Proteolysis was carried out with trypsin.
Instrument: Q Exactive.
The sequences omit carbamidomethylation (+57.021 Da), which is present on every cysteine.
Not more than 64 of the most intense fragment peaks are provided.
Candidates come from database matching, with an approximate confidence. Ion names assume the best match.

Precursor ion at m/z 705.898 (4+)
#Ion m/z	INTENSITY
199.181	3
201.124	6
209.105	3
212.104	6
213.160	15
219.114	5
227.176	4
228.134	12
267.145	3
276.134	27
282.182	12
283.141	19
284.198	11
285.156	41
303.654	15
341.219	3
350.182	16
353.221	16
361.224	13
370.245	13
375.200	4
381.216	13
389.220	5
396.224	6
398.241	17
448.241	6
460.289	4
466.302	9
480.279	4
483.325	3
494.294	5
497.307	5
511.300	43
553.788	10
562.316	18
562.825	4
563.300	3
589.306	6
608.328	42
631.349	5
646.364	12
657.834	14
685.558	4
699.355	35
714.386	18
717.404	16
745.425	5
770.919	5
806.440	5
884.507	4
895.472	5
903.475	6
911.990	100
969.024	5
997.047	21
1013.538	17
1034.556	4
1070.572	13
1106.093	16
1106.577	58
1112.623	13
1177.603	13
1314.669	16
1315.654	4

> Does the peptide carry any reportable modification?
No.

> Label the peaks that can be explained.
| m/z | ion |
|---|---|
| 199.18 | internal LL-CO |
| 209.11 | internal HA |
| 212.10 | internal PN |
| 213.16 | internal LV |
| 219.11 | internal AF |
| 227.18 | internal LL |
| 228.13 | b(2) |
| 267.15 | b(3)-H2O |
| 276.13 | internal AFG |
| 283.14 | internal PNA |
| 284.20 | internal GLL |
| 285.16 | b(3) |
| 350.18 | y(7)++ |
| 370.25 | a(4) |
| 375.20 | internal VAFG |
| 381.22 | b(4)-NH3 |
| 389.22 | internal AFGL |
| 396.22 | internal LPNA |
| 398.24 | b(4) |
| 448.24 | y(9)++ |
| 494.29 | b(5)-NH3 |
| 553.79 | y(11)++ |
| 589.31 | y(12)++ |
| 608.33 | y(18)+++ |
| 646.36 | internal PNALLH |
| 657.83 | y(13)++ |
| 699.36 | y(7) |
| 714.39 | y(14)++ |
| 770.92 | y(15)++ |
| 806.44 | y(16)++ |
| 895.47 | y(9) |
| 903.48 | y(18)-NH3++ |
| 911.99 | y(18)++ |
| 997.05 | y(20)++ |
| 1070.57 | y(21)++ |
| 1106.09 | y(22)++ |
| 1106.58 | y(11) |
| 1177.60 | y(12) |
| 1314.67 | y(13) |

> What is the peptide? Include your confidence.
LNGLLVAFGLPNALLHAPNPVHSASAAR [near certain]

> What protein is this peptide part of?
Deacylase (C5615_21620, A0A2S8IM00, Burkholderia cepacia), residues 176 to 203.